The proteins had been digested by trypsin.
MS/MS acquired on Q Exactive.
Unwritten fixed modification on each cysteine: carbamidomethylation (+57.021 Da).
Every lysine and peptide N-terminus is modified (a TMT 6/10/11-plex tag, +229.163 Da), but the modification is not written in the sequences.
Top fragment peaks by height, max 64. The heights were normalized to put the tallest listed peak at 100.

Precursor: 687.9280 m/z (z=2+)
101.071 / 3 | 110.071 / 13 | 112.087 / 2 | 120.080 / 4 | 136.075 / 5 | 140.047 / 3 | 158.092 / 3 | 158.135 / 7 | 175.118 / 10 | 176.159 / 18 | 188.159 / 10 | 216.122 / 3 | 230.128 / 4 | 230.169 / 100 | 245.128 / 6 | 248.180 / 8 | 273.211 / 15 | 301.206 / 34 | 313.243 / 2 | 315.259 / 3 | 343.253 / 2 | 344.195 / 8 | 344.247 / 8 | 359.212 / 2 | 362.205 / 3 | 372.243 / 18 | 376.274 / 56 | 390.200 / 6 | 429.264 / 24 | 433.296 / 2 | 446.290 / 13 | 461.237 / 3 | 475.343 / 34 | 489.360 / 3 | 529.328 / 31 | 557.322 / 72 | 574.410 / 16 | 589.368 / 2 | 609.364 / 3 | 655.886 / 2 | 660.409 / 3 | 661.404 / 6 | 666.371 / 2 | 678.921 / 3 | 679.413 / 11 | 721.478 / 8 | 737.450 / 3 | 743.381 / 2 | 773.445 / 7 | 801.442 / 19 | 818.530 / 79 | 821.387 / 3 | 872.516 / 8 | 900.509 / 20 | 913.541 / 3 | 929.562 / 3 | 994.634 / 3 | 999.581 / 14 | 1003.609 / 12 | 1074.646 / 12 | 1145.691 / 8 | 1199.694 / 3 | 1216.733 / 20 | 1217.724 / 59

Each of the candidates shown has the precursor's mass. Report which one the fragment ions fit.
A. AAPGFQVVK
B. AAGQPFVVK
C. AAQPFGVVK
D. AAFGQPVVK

B, that is, AAGQPFVVK. b and y ions with a match: 10 for A, 14 for B, 10 for C and 10 for D.

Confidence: confident
What each peak is: tag ion (230.169); y5 (818.530); b4 (557.322); y1 (376.274); b1 (301.206); y2 (475.343); a4 (529.328); b3 (429.264); b7 (900.509); b6 (801.442); b2 (372.243); y3 (574.410); a1 (273.211); b8 (999.581); y7 (1003.609); y8 (1074.646); precursor-NH3^2 (679.413); int(PFV) (344.195); a7 (872.516); y4 (721.478); a2 (344.247); a6 (773.445); int(PF) (245.128); immonium F (120.080); precursor-H2O^2 (678.921); immonium Q (101.071); y6-NH3 (929.562)